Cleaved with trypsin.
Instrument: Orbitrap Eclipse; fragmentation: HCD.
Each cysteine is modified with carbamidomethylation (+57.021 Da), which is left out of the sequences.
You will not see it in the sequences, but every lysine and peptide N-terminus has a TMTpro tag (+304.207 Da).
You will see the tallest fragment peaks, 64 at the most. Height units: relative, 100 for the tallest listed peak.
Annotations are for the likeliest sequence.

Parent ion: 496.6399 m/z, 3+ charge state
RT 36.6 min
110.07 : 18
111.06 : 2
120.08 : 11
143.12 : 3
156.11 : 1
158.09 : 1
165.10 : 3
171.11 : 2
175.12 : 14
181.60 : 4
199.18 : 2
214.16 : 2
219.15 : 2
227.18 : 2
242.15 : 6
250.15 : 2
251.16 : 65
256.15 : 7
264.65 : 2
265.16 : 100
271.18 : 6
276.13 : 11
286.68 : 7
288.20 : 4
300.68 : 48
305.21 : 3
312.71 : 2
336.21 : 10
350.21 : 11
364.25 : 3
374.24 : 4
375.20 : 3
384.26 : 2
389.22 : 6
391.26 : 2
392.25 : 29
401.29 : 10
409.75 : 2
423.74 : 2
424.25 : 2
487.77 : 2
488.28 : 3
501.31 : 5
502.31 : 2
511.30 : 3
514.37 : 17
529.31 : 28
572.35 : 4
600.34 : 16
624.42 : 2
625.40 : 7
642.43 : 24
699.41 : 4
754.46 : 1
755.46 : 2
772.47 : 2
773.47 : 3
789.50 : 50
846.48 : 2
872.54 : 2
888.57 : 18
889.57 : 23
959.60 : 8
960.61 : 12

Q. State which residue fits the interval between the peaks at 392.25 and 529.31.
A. The step is 137.06; histidine (H) has residue mass 137.06 and matches it.

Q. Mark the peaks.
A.
175.12 y1+ +R
288.20 y2+ +L
401.29 y3+ +I
514.37 y4+ +I
642.43 y5+ +Q
789.50 y6+ +F
888.57 y7+ +V
959.60 y8+ +A
392.25 b1+ +S
529.31 b2+ +H
265.16 b2++
600.34 b3+ +A
300.68 b3++
699.41 b4+ +V
350.21 b4++
846.48 b5+ +F
423.74 b5++
487.77 b6++ +Q
158.09 y1-NH3+
271.18 y2-NH3+
384.26 y3-NH3+
625.40 y5-NH3+
772.47 y6-NH3+
511.30 b2-H2O+
256.15 b2-H2O++
364.25 a1+
501.31 a2+
572.35 a3+
143.12 internal AV-CO
171.11 internal AV
199.18 internal II-CO
227.18 internal II
276.13 internal FQ
375.20 internal VFQ
389.22 internal FQI
110.07 imm(H)
120.08 imm(F)
305.21 tag ion
424.25 b5++ 13C

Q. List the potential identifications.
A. SHAVFQIILR (prob. 99%)

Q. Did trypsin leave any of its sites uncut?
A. No missed sites.

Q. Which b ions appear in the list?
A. b1, b2, b3, b4, b5 and b6.

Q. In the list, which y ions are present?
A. y1, y2, y3, y4, y5, y6, y7 and y8.

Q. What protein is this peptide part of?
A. Kinesin-like protein KIF2A (Kif2a, P28740), residues 434 to 443.